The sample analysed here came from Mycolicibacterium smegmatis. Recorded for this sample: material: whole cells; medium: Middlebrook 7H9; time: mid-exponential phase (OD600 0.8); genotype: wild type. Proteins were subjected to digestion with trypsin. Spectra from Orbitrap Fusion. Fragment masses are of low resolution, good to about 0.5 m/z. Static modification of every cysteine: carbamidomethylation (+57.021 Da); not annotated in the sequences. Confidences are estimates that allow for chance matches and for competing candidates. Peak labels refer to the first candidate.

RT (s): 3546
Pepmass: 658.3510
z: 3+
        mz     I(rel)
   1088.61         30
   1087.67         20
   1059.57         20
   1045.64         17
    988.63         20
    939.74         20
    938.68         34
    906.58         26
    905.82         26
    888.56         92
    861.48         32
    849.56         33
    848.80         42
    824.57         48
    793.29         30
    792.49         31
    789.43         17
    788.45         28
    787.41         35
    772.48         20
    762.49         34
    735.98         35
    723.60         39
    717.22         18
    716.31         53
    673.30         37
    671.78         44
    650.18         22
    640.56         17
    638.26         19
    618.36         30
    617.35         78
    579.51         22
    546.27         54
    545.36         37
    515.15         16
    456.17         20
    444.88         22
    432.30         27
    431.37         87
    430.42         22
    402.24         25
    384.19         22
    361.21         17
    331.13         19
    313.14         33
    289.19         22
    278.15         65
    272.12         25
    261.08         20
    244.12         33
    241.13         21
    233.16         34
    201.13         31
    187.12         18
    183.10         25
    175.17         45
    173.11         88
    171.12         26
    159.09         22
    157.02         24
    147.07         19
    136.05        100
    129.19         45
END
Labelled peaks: 175.17 = y1, 431.37 = y4, 546.27 = y5, 617.35 = y6, 716.31 = y7, 787.41 = y8, 848.80 = y16 2+, 905.82 = y17 2+, 278.15 = b2, 988.63 = b8, 1087.67 = b9, 261.08 = b2-NH3, 136.05 = imm. Y, 432.30 = y4 isotope, 618.36 = y6 isotope, 717.22 = y7 isotope
Possible identities:
  YNLLCRPAVVAVADGQAR 99%
Modifications: only the fixed ones | Chemical formula: C85H141N27O25S | Calculated mass: 1972.0313 Da | Mass error: -0.0 ppm | Matched intensity: 34% | Bonds covered: 10 of 17 | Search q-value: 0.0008 | From protein: Diaminopimelate decarboxylase (lysA, Q9X5M1) | Species: Mycolicibacterium smegmatis